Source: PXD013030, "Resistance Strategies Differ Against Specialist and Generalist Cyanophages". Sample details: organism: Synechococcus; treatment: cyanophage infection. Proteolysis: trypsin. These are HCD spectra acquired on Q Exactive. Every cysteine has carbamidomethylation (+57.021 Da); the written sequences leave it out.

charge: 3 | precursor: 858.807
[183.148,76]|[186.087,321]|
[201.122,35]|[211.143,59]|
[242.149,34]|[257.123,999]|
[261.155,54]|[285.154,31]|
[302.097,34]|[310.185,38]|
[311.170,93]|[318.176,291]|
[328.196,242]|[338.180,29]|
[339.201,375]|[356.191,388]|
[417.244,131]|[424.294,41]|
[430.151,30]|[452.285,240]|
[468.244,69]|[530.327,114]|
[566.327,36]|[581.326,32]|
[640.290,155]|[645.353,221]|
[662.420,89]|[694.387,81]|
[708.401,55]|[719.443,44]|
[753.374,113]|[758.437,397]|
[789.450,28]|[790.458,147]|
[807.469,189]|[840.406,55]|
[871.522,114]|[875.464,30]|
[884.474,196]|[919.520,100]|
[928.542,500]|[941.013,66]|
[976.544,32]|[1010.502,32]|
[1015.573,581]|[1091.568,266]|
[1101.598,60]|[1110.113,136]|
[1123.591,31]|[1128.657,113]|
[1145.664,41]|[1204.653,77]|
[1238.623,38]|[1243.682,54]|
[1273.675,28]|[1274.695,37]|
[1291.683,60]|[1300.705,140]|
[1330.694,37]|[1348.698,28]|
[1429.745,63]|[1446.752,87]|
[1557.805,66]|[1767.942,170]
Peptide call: ANAVPIQLPIGAEGDLSGIIDLVGNK
Assignment confidence: confident
Formula: C114H192N30O37; Theoretical neutral mass: 2573.4065 Da; Backbone bonds with an ion: 20 of 25; Observed mass: 2573.399 Da
Interpreted peaks:
[183.148,76] = internal PI-28|[186.087,321] = b(2)|
[201.122,35] = internal LS|[211.143,59] = internal PI|
[242.149,34] = internal IQ|[257.123,999] = b(3)|
[261.155,54] = y(2)|[285.154,31] = internal NAV|
[302.097,34] = internal EGD|[310.185,38] = unknown|
[311.170,93] = unknown|[318.176,291] = y(3)|
[328.196,242] = a(4)|[338.180,29] = b(4)-18|
[339.201,375] = internal PIQ|[356.191,388] = b(4)|
[417.244,131] = y(4)|[424.294,41] = unknown|
[430.151,30] = unknown|[452.285,240] = internal PIQL|
[468.244,69] = internal PIGAE|[530.327,114] = y(5)|
[566.327,36] = b(6)|[581.326,32] = unknown|
[640.290,155] = unknown|[645.353,221] = y(6)|
[662.420,89] = internal PIQLPI|[694.387,81] = b(7)|
[708.401,55] = unknown|[719.443,44] = unknown|
[753.374,113] = unknown|[758.437,397] = y(7)|
[789.450,28] = unknown|[790.458,147] = unknown|
[807.469,189] = b(8)|[840.406,55] = unknown|
[871.522,114] = y(8)|[875.464,30] = y(18)-18(2+)|
[884.474,196] = y(18)(2+)|[919.520,100] = unknown|
[928.542,500] = y(9)|[941.013,66] = y(19)(2+)|
[976.544,32] = unknown|[1010.502,32] = unknown|
[1015.573,581] = y(10)|[1091.568,266] = unknown|
[1101.598,60] = y(22)-17(2+)|[1110.113,136] = y(22)(2+)|
[1123.591,31] = unknown|[1128.657,113] = y(11)|
[1145.664,41] = b(12)|[1204.653,77] = unknown|
[1238.623,38] = unknown|[1243.682,54] = y(12)|
[1273.675,28] = unknown|[1274.695,37] = b(13)|
[1291.683,60] = unknown|[1300.705,140] = y(13)|
[1330.694,37] = unknown|[1348.698,28] = unknown|
[1429.745,63] = y(14)|[1446.752,87] = b(15)|
[1557.805,66] = y(16)|[1767.942,170] = y(18)